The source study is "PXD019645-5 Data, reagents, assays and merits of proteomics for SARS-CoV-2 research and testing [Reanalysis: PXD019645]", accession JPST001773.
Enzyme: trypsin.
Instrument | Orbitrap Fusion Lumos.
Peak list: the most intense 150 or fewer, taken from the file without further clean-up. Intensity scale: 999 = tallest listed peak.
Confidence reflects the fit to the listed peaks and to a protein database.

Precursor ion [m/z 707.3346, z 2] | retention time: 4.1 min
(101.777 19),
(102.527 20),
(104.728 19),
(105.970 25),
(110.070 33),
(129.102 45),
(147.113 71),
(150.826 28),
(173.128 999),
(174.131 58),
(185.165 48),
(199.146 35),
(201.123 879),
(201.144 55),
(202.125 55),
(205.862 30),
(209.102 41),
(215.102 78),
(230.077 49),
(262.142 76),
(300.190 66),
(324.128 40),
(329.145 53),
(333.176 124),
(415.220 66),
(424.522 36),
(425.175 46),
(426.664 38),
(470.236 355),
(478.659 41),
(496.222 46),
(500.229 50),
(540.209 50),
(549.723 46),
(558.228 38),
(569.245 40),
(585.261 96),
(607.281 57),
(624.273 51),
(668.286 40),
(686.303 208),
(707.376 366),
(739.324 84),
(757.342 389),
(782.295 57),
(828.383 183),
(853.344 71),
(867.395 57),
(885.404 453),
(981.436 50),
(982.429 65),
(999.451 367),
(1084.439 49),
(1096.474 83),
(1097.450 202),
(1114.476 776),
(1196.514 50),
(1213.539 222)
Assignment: SLVDNGAATDHADK (confidence 99%)
Chemical formula: C57H92N18O24 | Bond coverage: 12 of 13 | Observed mass: 1412.655 Da | Stretches of unproven order: S1-L2
Peaks accounted for: imm(H) = 110.070 | y1-H2O = 129.102 | y1 = 147.113 | a2 = 173.128 | a2 isotope = 174.131 | b2 = 201.123 | b2 isotope = 202.125 | internal-HA = 209.102 | internal-VD = 215.102 | internal-DN = 230.077 | y2 = 262.142 | b3 = 300.190 | internal-DHA = 324.128 | internal-VDN = 329.145 | y3 = 333.176 | b4 = 415.220 | internal-ATDH = 425.175 | y4 = 470.236 | y10²⁺ = 500.229 | b6-NH3 = 569.245 | y5 = 585.261 | y12²⁺ = 607.281 | y6 = 686.303 | y7-H2O = 739.324 | y7 = 757.342 | y8 = 828.383 | y9-H2O = 867.395 | y9 = 885.404 | y10-H2O = 981.436 | y10-NH3 = 982.429 | y10 = 999.451 | y11-H2O = 1096.474 | y11-NH3 = 1097.450 | y11 = 1114.476 | y12-NH3 = 1196.514 | y12 = 1213.539